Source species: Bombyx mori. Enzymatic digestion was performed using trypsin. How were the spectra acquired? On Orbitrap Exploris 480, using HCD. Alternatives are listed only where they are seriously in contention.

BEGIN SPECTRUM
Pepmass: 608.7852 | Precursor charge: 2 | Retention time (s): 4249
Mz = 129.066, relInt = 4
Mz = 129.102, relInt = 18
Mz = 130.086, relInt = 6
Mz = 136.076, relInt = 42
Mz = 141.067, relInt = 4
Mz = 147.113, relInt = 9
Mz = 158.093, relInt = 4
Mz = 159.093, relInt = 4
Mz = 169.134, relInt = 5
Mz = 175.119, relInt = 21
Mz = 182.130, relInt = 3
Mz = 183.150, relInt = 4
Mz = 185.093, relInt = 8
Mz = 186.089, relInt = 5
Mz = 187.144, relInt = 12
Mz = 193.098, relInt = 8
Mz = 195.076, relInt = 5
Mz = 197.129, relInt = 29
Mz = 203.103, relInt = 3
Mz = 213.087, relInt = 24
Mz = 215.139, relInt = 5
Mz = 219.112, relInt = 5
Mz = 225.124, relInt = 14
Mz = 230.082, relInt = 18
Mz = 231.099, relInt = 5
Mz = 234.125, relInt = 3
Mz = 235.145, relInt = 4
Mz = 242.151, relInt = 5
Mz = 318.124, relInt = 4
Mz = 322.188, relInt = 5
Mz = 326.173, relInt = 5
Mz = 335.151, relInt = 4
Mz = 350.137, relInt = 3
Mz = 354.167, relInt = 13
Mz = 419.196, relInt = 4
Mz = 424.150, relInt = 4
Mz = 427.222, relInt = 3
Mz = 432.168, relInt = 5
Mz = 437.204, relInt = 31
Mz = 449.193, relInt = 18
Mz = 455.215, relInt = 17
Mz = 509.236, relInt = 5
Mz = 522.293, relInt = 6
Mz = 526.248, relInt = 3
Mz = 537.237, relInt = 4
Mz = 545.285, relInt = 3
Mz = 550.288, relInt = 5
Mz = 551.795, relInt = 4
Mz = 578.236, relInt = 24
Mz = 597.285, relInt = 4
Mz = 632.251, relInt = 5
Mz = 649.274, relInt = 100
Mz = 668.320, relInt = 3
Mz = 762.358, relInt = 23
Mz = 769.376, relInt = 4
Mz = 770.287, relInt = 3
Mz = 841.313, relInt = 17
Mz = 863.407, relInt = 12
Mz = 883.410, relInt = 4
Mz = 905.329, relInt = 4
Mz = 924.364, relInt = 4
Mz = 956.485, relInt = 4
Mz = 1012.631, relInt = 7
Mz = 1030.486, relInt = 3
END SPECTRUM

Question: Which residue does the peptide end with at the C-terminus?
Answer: Arginine [R].

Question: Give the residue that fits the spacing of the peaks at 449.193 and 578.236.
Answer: A gap of 129.043 fits glutamate (E), residue mass 129.043.

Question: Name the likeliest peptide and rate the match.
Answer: (pyro)-QIETIAENC(cam)R, probability 99%

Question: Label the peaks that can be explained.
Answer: {"175.12": "y1", "335.15": "y2", "449.19": "y3", "578.24": "y4", "649.27": "y5", "762.36": "y6", "863.41": "y7", "225.12": "b2", "354.17": "b3", "455.22": "b4", "158.09": "y1-NH3", "318.12": "y2-NH3", "432.17": "y3-NH3", "632.25": "y5-NH3", "437.20": "b4-H2O", "550.29": "b5-H2O", "197.13": "a2", "326.17": "a3", "427.22": "a4", "187.14": "internal TI-CO", "203.10": "internal ET-CO", "213.09": "internal ET-H2O", "215.14": "internal TI", "231.10": "internal ET"}

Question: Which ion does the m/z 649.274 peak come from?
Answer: m/z 649.274 corresponds to y5, i.e. the last 5 residues (AENCR), charge 1+.

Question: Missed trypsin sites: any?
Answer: Zero.

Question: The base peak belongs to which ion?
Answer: m/z 649.274 = y5; the last 5 residues (AENCR), charge 1+.